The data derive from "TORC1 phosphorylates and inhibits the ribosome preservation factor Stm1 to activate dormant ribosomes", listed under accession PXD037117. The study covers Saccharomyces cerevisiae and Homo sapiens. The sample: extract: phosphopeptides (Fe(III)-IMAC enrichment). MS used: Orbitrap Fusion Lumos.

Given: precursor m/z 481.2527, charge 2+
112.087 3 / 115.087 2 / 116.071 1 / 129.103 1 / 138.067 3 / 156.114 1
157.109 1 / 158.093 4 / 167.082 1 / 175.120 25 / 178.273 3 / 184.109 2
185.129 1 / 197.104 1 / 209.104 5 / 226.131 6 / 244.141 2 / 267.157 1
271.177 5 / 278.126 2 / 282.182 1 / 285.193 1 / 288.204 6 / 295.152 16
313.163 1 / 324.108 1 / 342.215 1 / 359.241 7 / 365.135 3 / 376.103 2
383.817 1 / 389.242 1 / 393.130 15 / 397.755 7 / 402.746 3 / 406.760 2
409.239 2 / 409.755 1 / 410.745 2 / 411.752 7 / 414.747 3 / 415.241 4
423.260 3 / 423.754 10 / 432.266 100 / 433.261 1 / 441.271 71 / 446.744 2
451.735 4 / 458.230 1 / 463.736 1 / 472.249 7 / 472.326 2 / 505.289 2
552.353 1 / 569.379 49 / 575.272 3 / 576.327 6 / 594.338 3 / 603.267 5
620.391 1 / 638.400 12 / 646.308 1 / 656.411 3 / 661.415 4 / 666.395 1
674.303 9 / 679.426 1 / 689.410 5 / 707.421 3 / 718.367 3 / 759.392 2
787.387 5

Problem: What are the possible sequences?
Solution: RAPT[Phospho]PALR
Probability correct: 98%

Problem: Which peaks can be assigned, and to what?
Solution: 175.120 [y(1)], 288.204 [y(2)], 359.241 [y(3)], 603.267 [b(5)], 674.303 [b(6)], 787.387 [b(7)], 157.109 [y(1)-H2O], 158.093 [y(1)-NH3], 271.177 [y(2)-NH3], 342.215 [y(3)-NH3], 707.421 [y(7)-H3PO4], 505.289 [b(5)-H3PO4], 576.327 [b(6)-H3PO4], 689.410 [b(7)-H3PO4], 575.272 [a(5)], 646.308 [a(6)], 759.392 [a(7)], 432.266 [p-H3PO4^2], 472.249 [p-H2O^2], 282.182 [internal PAL], 112.087 [immonium R-NH3]

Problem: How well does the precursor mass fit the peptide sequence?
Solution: A theoretical m/z of 481.2526 puts the error at +0.2 ppm.

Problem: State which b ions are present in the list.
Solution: b5, b6 and b7.

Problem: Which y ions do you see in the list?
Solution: y1, y2 and y3.